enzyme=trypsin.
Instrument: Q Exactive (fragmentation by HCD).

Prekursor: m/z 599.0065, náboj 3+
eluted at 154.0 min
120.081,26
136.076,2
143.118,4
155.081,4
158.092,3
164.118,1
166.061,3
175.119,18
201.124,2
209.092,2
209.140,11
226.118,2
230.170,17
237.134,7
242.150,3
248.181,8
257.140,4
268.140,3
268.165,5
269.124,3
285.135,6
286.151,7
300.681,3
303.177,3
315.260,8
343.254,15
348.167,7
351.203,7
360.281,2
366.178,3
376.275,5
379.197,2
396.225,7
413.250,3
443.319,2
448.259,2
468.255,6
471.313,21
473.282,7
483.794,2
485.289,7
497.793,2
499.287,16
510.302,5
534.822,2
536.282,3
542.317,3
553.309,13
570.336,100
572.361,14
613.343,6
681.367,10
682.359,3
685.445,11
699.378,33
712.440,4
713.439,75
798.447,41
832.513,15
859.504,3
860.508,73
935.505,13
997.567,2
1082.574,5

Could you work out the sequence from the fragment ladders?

The 3+ precursor at m/z 599.0065 corresponds to a neutral mass of 1793.998 Da.

In the y series, reading runs from the C-terminus and begins at water plus a proton (19.018):
y1 175.119: +156.101 = R
y2 303.177: +128.058 = Q
y4 473.282: +170.105 = a gap, perhaps A + V, or G + L/I
y5 570.336: +97.054 = P
y6 699.378: +129.042 = E
y7 798.447: +99.069 = V
y8 935.505: +137.058 = H
y9 1082.574: +147.069 = F
Difference between MH+ and the last y ion: 712.43 = an unresolved gap

b series, reading in from the N-terminus, initial value a proton (1.007):
b1 343.254: +342.247 = L/I with the terminal +229.16
b2 471.313: +128.059 = Q
b4 713.439: +242.126 = a gap, perhaps E + L/I
b5 860.508: +147.069 = F
b6 997.567: +137.059 = H

Reading, N- to C-terminus: (+229.16)-LQ<242.126>FHVEP<170.105>QR (unresolved stretches are given as masses). L is written for L/I.

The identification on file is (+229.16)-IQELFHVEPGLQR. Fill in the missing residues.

The gap of 242.126 is EL, calculated 242.127.
The gap of 170.105 is GL, calculated 170.106.
Peptide mass: 1793.999 Da (calculated).

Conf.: 99%
Assignments:
175.12 y1
303.18 y2
473.28 y4
570.34 y5
699.38 y6
798.45 y7
935.51 y8
468.26 y8^2
1082.57 y9
343.25 b1
471.31 b2
713.44 b4
860.51 b5
997.57 b6
499.29 b6^2
613.34 b8^2
158.09 y1-NH3
286.15 y2-NH3
553.31 y5-NH3
681.37 y6-H2O
315.26 a1
443.32 a2
572.36 a3
685.45 a4
832.51 a5
155.08 PG internal
209.14 HV-CO internal
237.13 HV internal
242.15 LQ internal
257.14 FH-CO internal
268.17 PGL internal
285.14 FH internal
348.17 HVE-H2O internal
366.18 HVE internal
396.23 PGLQ internal
120.08 Imm-F
230.17 tag ion